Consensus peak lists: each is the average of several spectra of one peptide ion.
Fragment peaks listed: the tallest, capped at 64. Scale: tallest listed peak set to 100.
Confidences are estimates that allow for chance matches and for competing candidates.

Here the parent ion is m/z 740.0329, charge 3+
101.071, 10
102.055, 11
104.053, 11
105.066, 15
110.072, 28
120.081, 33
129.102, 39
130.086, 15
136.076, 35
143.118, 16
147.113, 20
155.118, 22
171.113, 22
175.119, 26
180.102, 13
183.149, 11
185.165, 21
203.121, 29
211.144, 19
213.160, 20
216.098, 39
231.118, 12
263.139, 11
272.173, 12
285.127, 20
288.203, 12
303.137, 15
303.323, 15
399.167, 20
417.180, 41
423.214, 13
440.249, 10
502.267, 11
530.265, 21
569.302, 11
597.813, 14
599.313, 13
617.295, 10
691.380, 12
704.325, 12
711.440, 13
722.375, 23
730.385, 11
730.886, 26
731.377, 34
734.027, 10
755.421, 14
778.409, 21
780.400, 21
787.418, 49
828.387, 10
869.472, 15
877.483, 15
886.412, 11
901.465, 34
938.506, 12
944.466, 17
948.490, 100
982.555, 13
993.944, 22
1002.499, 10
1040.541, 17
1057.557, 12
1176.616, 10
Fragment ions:
101.07  immonium Q
102.06  immonium E
104.05  immonium M
175.12  y1
216.10  b2
399.17  b4-18
417.18  b4
617.30  y11-17^2+
704.33  y6
730.39  y13-17^2+
734.03  p-18^3+
755.42  y14-64^2+
778.41  y14-18^2+
787.42  y14^2+
869.47  y16-64^2+
901.47  y16^2+
Top hit: SQSNPMPIIM(+15.99)VTAKGEEVDR (good)
Mods: oxidation on M10
Theoretical neutral mass: 2217.0770 Da

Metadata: The sample was obtained from Escherichia coli. Precursor fragmentation: HCD.